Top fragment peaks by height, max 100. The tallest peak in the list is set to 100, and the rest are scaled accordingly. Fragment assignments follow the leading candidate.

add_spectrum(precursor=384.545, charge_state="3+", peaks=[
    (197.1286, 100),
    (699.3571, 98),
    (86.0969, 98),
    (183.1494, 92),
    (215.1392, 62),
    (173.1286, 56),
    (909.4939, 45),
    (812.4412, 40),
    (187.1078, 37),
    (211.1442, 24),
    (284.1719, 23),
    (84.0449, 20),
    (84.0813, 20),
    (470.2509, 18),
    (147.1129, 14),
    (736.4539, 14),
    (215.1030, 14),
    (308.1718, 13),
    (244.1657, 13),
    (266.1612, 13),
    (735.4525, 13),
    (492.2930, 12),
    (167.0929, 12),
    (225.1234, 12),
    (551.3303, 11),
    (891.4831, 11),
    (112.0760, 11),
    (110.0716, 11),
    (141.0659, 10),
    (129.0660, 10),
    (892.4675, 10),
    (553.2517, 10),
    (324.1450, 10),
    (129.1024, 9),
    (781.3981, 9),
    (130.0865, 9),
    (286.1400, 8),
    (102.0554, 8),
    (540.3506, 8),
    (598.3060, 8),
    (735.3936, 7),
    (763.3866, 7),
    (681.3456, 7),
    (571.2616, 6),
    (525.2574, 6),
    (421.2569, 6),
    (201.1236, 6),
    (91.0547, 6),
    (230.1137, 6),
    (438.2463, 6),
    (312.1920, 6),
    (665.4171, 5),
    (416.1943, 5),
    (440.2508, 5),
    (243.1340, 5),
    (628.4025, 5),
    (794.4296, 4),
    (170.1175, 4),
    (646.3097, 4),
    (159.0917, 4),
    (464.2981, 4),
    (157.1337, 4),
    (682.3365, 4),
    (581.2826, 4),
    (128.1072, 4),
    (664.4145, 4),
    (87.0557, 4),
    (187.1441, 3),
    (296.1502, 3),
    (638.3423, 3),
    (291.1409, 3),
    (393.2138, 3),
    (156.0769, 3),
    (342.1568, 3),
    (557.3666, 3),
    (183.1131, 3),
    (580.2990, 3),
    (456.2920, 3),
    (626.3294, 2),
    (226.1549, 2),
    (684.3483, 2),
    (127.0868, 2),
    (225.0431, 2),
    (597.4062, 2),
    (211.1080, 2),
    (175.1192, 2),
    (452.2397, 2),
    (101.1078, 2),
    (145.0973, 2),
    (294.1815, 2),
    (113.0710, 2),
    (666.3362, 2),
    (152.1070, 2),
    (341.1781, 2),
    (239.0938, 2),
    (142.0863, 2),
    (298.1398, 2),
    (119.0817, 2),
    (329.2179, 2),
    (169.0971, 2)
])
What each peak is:
84.0449  imm E-H2O
84.0813  imm K-NH3
86.0969  imm L/I
101.1078  imm K
102.0554  a1
110.0716  imm H
129.1024  y1-H2O
130.0865  y1-NH3
147.1129  y1
159.0917  imm W
183.1494  internal LP-CO
211.1442  internal LP
215.1392  a2
225.1234  b2-H2O
230.1137  internal TQ
243.1340  b2
266.1612  y2-H2O
284.1719  y2
296.1502  internal WH-CO
312.1920  a3
324.1450  internal WH
341.1781  y5-H2O++
416.1943  internal TQW
440.2508  internal PITQ
452.2397  y3-H2O
470.2509  y3
553.2517  internal TQWH
580.2990  y4-H2O
581.2826  y4-NH3
598.3060  y4
626.3294  internal PITQW
681.3456  y5-H2O
682.3365  y5-NH3
699.3571  y5
763.3866  internal PITQWH
794.4296  y6-H2O
812.4412  y6
891.4831  y7-H2O
892.4675  y7-NH3
909.4939  y7
Sequence: ELPITQWHK, probability 99%
PTMs: none
Chemical formula: C54H82N14O14
Calculated monoisotopic mass: 1150.6135 Da
Intensity explained: 60%
Cleavages seen: 7 of 8
Source protein: Uncharacterized protein (NCAV_1162, A0A2K5ARU7)

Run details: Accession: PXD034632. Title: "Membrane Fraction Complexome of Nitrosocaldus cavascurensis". The sample was obtained from Candidatus Nitrosocaldus cavascurensis. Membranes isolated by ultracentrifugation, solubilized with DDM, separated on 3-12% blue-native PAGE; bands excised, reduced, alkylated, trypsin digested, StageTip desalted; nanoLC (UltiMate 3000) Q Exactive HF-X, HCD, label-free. Conditions of this sample: material: cell membrane fraction; medium: freshwater medium with 1 mM ammonium chloride and 1 mM pyruvate; setting: bioreactor batch culture at 68 °C, pH 7.0; extract: n-dodecyl-beta-D-maltoside solubilized membrane proteins, blue-native PAGE gel bands. Proteins were cut into peptides with trypsin. The software merged each recognised isotope cluster into one peak at charge 1.